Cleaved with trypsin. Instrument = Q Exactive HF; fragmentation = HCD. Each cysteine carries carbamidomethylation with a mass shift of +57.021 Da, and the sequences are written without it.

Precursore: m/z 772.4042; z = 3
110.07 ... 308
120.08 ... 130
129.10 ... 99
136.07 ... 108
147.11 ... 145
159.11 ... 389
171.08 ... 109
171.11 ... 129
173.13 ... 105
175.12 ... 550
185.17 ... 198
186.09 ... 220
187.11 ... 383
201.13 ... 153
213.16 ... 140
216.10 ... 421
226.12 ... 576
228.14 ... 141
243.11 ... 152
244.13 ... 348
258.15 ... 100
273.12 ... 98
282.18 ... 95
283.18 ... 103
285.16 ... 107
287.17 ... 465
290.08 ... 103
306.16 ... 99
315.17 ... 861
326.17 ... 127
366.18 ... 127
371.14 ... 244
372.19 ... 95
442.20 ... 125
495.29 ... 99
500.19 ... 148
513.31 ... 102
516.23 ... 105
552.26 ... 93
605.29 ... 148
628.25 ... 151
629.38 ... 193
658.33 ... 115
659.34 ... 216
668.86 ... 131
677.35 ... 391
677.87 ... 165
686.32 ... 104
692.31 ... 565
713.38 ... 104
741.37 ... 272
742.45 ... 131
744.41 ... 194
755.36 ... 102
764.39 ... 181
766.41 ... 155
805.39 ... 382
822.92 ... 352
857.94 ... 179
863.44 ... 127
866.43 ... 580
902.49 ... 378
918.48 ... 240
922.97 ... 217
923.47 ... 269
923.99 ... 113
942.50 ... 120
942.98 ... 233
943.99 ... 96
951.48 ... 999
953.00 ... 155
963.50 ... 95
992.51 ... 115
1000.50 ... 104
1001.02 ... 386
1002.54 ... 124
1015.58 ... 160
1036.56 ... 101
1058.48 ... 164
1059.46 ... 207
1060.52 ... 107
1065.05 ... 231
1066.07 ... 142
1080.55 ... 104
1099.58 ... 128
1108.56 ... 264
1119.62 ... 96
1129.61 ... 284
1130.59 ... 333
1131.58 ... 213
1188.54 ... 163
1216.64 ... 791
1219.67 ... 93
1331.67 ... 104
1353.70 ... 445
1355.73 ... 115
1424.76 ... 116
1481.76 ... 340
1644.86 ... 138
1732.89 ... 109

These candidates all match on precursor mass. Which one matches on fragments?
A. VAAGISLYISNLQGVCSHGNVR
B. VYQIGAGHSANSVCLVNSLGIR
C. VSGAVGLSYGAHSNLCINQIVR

C fits best.

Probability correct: 99%
Fragment ions:
Imm-H: 110.07
Imm-Y: 136.07
a2: 159.11
internal-AV: 171.11
y1: 175.12
b2: 187.11
internal-SGA: 216.10
b3-H2O: 226.12
b3: 244.13
a4: 287.17
b4: 315.17
internal-CINQ: 516.23
y5: 629.38
y11++: 677.35
y6: 742.45
p-H2O+++: 766.41
y14++: 822.92
y15++: 866.43
y7: 902.49
y16++: 922.97
y16++ isotope: 923.47
y17-NH3++: 942.98
y17++: 951.48
y18-NH3++: 992.51
y18++: 1001.02
y8: 1015.58
y20++: 1065.05
y21++: 1108.56
y9: 1129.61
y10: 1216.64
y11: 1353.70
y13: 1481.76